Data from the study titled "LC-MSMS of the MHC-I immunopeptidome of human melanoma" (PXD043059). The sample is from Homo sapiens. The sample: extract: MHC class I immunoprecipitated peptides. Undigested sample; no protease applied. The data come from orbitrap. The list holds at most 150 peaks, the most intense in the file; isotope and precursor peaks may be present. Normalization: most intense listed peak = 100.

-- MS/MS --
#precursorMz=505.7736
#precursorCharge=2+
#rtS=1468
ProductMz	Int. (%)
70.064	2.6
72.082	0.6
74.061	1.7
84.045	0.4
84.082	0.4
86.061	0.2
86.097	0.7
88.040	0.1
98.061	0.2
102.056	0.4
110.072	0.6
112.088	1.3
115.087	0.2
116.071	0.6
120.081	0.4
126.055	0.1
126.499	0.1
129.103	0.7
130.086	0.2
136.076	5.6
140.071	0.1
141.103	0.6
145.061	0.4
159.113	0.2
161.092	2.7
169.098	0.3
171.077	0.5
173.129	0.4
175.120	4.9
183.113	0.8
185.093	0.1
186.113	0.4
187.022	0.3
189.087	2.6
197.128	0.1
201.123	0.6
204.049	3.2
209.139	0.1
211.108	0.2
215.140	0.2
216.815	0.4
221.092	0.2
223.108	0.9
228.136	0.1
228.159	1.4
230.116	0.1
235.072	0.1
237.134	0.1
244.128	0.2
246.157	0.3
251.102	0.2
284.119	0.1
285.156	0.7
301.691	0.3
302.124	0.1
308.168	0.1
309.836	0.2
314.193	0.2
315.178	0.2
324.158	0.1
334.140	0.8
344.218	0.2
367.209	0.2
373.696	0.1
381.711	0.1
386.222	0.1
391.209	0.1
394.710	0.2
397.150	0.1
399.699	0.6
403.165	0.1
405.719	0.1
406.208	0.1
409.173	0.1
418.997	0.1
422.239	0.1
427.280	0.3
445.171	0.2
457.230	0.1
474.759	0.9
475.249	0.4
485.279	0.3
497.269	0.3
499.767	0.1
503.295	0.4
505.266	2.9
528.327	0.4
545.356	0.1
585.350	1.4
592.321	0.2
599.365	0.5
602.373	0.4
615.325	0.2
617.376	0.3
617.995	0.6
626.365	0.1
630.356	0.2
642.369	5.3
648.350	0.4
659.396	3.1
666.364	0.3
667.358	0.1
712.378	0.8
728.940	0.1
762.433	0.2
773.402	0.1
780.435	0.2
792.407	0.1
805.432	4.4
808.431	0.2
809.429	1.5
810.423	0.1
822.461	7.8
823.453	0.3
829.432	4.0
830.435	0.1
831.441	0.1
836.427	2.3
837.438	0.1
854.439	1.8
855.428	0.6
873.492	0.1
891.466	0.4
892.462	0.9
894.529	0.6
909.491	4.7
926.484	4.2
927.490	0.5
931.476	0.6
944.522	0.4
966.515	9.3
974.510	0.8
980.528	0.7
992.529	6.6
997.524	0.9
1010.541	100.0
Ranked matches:
- TSYGGTLRR, near certain, 99%
Error: +2.1 ppm; Bonds covered: 6 of 8; Species: Homo sapiens; Measured neutral mass: 1009.533 Da
Interpreted peaks:
y1: 175.120
y4: 545.356
y5: 602.373
y5++: 301.691
y6: 659.396
y7: 822.461
y8: 909.491
b2: 189.087
b4: 409.173
b8: 836.427
y2-NH3: 314.193
y3-NH3: 427.280
y4-NH3: 528.327
y5-NH3: 585.350
y6-NH3: 642.369
y7-NH3: 805.432
y8-NH3: 892.462
b2-H2O: 171.077
b3-H2O: 334.140
a1: 74.061
a2: 161.092
a3: 324.158
a8: 808.431
p: 1010.541
imm. L/I: 86.097
imm. R-NH3: 112.088
imm. Y: 136.076